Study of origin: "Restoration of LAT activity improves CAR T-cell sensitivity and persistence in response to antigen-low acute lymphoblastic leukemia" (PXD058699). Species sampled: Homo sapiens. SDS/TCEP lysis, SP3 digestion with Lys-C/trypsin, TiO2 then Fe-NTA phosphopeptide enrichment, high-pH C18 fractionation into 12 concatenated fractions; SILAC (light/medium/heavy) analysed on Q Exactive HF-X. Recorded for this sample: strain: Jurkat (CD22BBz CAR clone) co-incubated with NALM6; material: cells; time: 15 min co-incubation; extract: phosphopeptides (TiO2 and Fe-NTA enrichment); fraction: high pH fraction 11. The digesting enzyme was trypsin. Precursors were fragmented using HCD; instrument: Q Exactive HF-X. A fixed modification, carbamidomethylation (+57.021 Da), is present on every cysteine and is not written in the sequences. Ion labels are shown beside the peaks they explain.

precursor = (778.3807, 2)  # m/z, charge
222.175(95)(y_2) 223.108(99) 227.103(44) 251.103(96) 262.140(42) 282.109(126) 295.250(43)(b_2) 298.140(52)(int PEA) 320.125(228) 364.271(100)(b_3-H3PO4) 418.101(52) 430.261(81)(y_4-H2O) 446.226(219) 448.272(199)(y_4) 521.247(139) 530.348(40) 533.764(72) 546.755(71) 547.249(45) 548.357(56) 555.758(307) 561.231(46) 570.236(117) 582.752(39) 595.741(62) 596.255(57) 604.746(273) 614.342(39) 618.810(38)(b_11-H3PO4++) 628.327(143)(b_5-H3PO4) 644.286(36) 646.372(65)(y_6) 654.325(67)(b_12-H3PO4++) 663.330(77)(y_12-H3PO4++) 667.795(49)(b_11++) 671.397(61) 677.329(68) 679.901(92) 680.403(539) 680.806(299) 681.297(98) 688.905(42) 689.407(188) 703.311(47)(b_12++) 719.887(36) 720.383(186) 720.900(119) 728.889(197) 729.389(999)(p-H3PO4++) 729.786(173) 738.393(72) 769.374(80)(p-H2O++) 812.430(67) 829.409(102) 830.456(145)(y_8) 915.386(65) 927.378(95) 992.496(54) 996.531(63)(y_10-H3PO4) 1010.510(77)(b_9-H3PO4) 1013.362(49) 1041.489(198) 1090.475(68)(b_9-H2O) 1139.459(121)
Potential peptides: {"K[Label:2H(4)]R[Label:13C(6)]S[Phospho]PS[Phospho]PSPTPEAK[Label:2H(4)]": "90%", "K[Label:2H(4)]R[Label:13C(6)]S[Phospho]PSPS[Phospho]PTPEAK[Label:2H(4)]": "5%"}
These differ only in where the modification sits.
Chemical formula: C53[13C]6H94[2H]8N18O26P2
Calculated mass: 1554.7391 Da
Precursor error: +5.0 ppm
Intensity explained: 32%
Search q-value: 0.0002
Taxon: Homo sapiens
Order not shown by the fragments: K1-R2, S3-S5, P6-S7, P8-T9, P10-E11